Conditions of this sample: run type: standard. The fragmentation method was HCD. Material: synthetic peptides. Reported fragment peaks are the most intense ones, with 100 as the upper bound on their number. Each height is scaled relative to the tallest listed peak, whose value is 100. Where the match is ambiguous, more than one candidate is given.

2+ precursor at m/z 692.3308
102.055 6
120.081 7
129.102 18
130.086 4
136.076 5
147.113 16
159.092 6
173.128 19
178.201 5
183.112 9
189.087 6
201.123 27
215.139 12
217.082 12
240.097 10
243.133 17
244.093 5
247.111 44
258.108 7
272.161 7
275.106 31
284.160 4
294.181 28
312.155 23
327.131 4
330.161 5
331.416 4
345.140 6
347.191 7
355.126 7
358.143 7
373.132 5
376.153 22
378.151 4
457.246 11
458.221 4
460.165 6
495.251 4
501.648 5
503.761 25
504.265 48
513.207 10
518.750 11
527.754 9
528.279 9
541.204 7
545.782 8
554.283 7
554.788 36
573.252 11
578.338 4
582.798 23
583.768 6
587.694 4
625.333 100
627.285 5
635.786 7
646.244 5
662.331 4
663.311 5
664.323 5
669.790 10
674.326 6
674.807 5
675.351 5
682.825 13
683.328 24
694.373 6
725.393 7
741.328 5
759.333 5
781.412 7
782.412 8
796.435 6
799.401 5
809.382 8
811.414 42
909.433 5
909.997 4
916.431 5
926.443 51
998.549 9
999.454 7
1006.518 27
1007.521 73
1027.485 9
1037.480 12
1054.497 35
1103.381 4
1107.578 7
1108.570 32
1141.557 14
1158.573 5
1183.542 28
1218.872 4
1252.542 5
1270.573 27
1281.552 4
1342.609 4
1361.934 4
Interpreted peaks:
y1	147.113
y2	294.181
y3	457.246
y4	528.279
y5	625.333
y6	811.414
y7	926.443
y8	1054.497
y8^2	527.754
y9	1183.542
y10	1270.573
y10^2	635.786
b2	201.123
b3	330.161
b4	458.221
b5	573.252
b6	759.333
y1-H2O	129.102
y1-NH3	130.086
y8-NH3	1037.480
y8-H2O^2	518.750
y9-NH3^2	583.768
y10-NH3^2	627.285
b2-H2O	183.112
b3-H2O	312.155
b6-H2O	741.328
a2	173.128
precursor-H2O^2	683.328
int. SE-CO	189.087
int. SE	217.082
int. EQ-H2O	240.097
int. QD	244.093
int. EQ	258.108
int. SEQ-H2O	327.131
int. SEQ	345.140
int. EQD-H2O	355.126
int. EQD	373.132
int. SEQD	460.165
immonium E	102.055
immonium F	120.081
immonium Y	136.076
immonium W	159.092
Candidates: {"LSEQDWPAYFK": 0.99}
Mods: none
Formula: C66H90N14O19
Calculated mass: 1382.6507 Da
Error: -2.6 ppm
Share of listed intensity explained: 49%
Bonds covered: 10 of 10
Stretches of unproven order: none